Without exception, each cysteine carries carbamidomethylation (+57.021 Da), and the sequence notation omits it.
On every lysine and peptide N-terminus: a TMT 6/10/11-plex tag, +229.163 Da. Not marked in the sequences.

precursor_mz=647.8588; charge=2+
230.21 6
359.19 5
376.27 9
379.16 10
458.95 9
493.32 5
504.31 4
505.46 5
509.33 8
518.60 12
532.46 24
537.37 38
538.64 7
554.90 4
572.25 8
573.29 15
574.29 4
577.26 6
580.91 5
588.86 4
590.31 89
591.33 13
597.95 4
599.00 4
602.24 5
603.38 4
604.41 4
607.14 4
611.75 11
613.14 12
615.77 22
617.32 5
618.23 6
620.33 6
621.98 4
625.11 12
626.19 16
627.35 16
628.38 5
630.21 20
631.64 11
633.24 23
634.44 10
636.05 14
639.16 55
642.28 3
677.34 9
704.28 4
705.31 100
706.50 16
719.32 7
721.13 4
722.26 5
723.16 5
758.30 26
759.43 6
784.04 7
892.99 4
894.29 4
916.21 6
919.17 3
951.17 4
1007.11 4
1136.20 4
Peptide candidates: {"NDMDITK": 0.50}
Peak identities:
  359.19 y1-NH3
  376.27 y1
  458.95 b2
  572.25 b3-H2O
  573.29 b3-NH3 or y3-NH3
  590.31 y3 or b3
  639.16 prec-H2O^2
  677.34 a4
  705.31 y4 or b4

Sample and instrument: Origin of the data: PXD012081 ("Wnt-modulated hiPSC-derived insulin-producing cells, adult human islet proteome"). Organism of origin: Homo sapiens. The study tests whether modulating Wnt signalling (WNT3A, WNT4, WNT5A, WNT5B, WNT5A plus WNT5B, or the tankyrase inhibitor G007-LK) helps hiPSC-derived stage 7 insulin-producing cells mature toward adult human islets. Cells from three hiPSC lines at stages S6, S7 day 7, S7 day 14 and Wnt-modulated S7 cells, together with pooled adult human islets, were compared by TMT 11-plex global proteomics. Each LC-MS run is one basic-pH fraction of a multiplexed pool, so each run holds all conditions. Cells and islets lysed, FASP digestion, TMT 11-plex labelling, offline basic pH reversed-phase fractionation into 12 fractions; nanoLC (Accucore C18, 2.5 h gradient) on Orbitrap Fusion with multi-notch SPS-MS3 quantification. Conditions of this sample: run type: fraction series; material: hiPSC-derived pancreatic endocrine cells and adult pancreatic islets (mixed in TMT pool); extract: basic pH reversed-phase peptide fraction. Digestion of the proteins employed trypsin. Acquired on Orbitrap Fusion with CID. MS2 resolution: low (0.5 m/z tolerance).